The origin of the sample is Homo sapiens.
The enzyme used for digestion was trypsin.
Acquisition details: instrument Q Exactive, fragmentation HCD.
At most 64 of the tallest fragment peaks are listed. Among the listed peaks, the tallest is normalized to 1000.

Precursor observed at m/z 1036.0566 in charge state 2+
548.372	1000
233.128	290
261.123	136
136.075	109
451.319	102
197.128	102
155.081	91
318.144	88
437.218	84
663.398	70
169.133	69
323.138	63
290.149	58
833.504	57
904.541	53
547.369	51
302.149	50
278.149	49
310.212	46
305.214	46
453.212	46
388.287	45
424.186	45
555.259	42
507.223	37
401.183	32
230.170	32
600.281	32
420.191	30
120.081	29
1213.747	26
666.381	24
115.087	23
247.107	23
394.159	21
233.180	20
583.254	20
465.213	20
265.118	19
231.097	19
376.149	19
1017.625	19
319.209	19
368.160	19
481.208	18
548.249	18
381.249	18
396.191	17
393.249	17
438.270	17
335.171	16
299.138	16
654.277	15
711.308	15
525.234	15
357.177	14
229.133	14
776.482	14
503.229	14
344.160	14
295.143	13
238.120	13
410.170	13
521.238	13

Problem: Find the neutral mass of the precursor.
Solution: Using (m/z − 1.00728) × 2, the mass is 2070.099 Da.

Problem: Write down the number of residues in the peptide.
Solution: 16 amino acid residues.

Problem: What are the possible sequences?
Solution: FGPYYTEPVIAGLDPK[TMTpro]
Estimated probability: 99%
Lower-ranked matches: none

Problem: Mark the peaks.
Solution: {"451.319": "y1", "548.372": "y2", "663.398": "y3", "776.482": "y4", "833.504": "y5", "904.541": "y6", "1017.625": "y7", "1213.747": "y9", "302.149": "b3", "465.213": "b4", "711.308": "b6-18", "437.218": "a4", "155.081": "internal-GP", "169.133": "internal-PV-28", "197.128": "internal-PV", "231.097": "internal-TE", "233.128": "internal-PY-28", "247.107": "internal-YT-18", "261.123": "internal-PY", "265.118": "internal-YT", "310.212": "internal-PVI", "318.144": "internal-GPY", "357.177": "internal-AGLD", "376.149": "internal-YTE-18", "381.249": "internal-PVIA", "394.159": "internal-YTE", "424.186": "internal-PYY", "438.270": "internal-PVIAG", "481.208": "internal-GPYY", "525.234": "internal-PYYT", "654.277": "internal-PYYTE", "120.081": "immonium F", "136.075": "immonium Y", "305.214": "intact tag"}

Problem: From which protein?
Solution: Proteasome subunit beta type-3 (PSMB3, P49720), residues 100 to 115.

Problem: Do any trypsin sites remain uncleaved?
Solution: No.

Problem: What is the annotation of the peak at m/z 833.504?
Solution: That's y5 at m/z 833.504, in other words the last 5 residues (GLDPK), charge 1+.

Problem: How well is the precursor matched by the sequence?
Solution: Calculated m/z 1036.0572 implies an error of -0.6 ppm.